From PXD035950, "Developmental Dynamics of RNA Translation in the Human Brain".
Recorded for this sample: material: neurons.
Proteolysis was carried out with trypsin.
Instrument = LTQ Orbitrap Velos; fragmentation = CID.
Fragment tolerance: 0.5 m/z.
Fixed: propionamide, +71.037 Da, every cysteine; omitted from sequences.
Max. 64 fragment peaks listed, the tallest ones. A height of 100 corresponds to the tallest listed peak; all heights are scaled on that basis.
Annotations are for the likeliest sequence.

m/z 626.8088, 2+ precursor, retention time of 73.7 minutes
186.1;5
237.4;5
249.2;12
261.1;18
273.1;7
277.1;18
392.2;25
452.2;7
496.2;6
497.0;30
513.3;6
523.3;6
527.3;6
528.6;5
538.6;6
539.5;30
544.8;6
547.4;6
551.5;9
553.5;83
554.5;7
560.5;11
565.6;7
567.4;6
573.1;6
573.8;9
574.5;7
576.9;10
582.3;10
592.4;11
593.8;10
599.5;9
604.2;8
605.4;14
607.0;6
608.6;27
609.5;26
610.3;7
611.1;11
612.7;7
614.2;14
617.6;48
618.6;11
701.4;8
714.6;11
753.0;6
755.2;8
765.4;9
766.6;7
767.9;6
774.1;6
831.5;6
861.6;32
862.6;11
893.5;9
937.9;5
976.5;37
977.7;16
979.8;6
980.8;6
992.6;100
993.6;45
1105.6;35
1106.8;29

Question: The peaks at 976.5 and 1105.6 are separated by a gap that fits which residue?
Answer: The step is 129.1; glutamate (E) has residue mass 129.0 and matches it.

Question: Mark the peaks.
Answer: 992.6 is b8, 553.5 is y9 2+ or b9 2+, 617.6 is parent-H2O 2+, 993.6 is b8 iso1, 976.5 is y8, 1105.6 is y9, 861.6 is y7, 497.0 is b8 2+, 1106.8 is y9 iso1, 392.2 is b3, 261.1 is y2, 277.1 is b2, 249.2 is a2, 862.6 is y7 iso1, 893.5 is b7

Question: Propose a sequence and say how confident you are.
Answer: FEDPKFEVIE 0.98

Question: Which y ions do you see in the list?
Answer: y2, y7, y8 and y9.